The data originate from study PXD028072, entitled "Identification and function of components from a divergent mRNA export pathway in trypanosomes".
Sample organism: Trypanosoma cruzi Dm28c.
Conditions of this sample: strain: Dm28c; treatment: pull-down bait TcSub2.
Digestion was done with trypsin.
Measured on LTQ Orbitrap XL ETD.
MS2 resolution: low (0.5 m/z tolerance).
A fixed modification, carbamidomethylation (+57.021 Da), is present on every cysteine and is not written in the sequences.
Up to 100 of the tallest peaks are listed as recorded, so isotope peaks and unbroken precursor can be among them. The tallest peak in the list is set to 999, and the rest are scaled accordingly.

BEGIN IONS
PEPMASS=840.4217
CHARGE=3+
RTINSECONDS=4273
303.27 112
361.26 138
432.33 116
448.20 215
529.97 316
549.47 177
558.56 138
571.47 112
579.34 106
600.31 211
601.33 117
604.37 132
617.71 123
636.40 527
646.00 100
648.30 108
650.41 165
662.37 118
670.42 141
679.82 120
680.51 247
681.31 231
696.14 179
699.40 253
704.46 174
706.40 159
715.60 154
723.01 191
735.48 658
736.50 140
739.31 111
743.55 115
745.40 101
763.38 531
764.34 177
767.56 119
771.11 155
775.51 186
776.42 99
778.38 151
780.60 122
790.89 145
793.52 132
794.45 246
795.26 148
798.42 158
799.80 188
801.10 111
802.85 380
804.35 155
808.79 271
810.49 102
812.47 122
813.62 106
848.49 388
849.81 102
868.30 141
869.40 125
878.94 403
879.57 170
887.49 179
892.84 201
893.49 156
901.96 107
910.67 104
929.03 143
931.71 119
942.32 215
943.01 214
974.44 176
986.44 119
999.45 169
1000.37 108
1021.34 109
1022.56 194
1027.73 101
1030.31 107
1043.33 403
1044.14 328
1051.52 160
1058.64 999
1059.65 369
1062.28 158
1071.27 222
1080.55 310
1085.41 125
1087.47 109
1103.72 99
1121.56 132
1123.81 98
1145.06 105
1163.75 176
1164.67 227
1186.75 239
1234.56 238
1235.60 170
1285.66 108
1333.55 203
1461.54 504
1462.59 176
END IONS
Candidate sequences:
#1 GCVTDMVEENVVQPLLVSTSSVR (confidence 99%)
Mods: only the fixed ones
Elemental formula: C105H179N29O38S2
Calculated mass: 2518.2407 Da
Error: +1.0 ppm
Share of listed intensity explained: 36%
Bond coverage: 12 of 22
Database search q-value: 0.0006
Source protein: T-complex protein 1 subunit delta (TCDM_09015, V5AR01)
Residues: 495-517
Organism: Trypanosoma cruzi
Order not fixed by the main ion series: G1-T4, D5-V7, E8-V11, P14-L15, V22-R23
Peak assignments: 361.26 y3, 448.20 y4, 549.47 y5, 636.40 y6, 735.48 y7, 848.49 y8, 1058.64 y10, 529.97 y10++, 1186.75 y11, 878.94 y16++, 1051.52 y19++, 763.38 b7, 1234.56 b11, 1333.55 b12, 1461.54 b13, 1123.81 b21++, 745.40 b7-H2O, 1027.73 b19-H2O++, 736.50 y7 iso1, 764.34 b7 iso1, 1059.65 y10 iso1, 1235.60 b11 iso1, 1462.59 b13 iso1